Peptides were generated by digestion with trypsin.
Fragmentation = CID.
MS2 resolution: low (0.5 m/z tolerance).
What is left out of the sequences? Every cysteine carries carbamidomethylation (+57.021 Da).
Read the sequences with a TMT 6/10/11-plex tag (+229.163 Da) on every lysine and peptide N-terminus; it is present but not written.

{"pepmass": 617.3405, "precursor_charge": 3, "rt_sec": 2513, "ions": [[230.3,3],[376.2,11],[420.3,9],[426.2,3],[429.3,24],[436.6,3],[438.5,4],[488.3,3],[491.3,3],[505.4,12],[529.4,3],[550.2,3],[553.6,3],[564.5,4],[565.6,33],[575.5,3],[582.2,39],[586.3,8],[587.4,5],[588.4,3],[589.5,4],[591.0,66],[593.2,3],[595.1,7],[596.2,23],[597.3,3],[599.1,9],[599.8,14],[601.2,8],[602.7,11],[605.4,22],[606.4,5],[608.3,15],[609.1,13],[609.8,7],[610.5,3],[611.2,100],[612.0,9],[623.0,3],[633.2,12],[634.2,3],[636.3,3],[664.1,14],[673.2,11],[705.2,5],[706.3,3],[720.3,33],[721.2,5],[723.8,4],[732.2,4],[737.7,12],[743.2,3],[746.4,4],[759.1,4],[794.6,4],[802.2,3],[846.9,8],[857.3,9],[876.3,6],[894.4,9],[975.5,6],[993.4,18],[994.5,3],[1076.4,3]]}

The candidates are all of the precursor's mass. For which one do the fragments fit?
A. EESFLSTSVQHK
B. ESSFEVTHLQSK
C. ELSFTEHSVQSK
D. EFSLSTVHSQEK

D, namely EFSLSTVHSQEK.

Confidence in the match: 0.99
Peak assignments: y1 (376.2); y5++ (429.3); y2 (505.4); y7++ (529.4); b8++ (565.6); b3 (593.2); precursor-H2O+++ (611.2); y3 (633.2); y3 13C (634.2); b10++ or y10++ (673.2); y4 (720.3); y4 13C (721.2); y11++ (746.4); y5 (857.3); b6 (894.4); b7-H2O (975.5); b7 (993.4); b7 13C (994.5)